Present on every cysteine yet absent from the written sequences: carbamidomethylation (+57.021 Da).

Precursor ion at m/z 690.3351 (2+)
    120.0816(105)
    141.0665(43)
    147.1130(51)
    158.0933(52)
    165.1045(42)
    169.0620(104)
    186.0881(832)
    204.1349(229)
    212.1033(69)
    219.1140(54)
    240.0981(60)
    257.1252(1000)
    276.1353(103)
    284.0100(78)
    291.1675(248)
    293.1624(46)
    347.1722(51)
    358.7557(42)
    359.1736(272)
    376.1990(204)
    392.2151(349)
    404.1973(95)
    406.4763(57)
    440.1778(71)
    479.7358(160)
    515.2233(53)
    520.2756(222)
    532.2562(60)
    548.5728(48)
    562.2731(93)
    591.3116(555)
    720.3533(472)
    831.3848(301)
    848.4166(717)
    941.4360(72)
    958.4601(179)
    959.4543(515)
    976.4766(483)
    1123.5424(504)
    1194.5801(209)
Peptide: ANAFQQEAQTSGK (0.99)
Modified residues: none
Elemental formula: C57H90N18O22
Theoretical neutral mass: 1378.6477 Da
Error: +5.8 ppm
Explained intensity: 91%
Bond coverage: 11 of 12
From protein: Chitotriosidase-1 (CHIT1, Q13231)
Species: Homo sapiens
Fragment matches:
    120.0816(105) [immonium F]
    141.0665(43) [?]
    147.1130(51) [y1]
    158.0933(52) [a2]
    165.1045(42) [?]
    169.0620(104) [b2-NH3]
    186.0881(832) [b2]
    204.1349(229) [y2]
    212.1033(69) [?]
    219.1140(54) [AF internal]
    240.0981(60) [b3-NH3]
    257.1252(1000) [b3]
    276.1353(103) [FQ internal]
    284.0100(78) [?]
    291.1675(248) [y3]
    293.1624(46) [?]
    347.1722(51) [AFQ internal]
    358.7557(42) [?]
    359.1736(272) [?]
    376.1990(204) [a4]
    392.2151(349) [y4]
    404.1973(95) [b4]
    406.4763(57) [?]
    440.1778(71) [?]
    479.7358(160) [y9-H2O^2]
    515.2233(53) [b5-NH3]
    520.2756(222) [y5]
    532.2562(60) [b5]
    548.5728(48) [?]
    562.2731(93) [y10^2]
    591.3116(555) [y6]
    720.3533(472) [y7]
    831.3848(301) [y8-NH3]
    848.4166(717) [y8]
    941.4360(72) [?]
    958.4601(179) [y9-H2O]
    959.4543(515) [y9-NH3]
    976.4766(483) [y9]
    1123.5424(504) [y10]
    1194.5801(209) [y11]

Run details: Sample source (organism): Homo sapiens. Fragmentation type: HCD.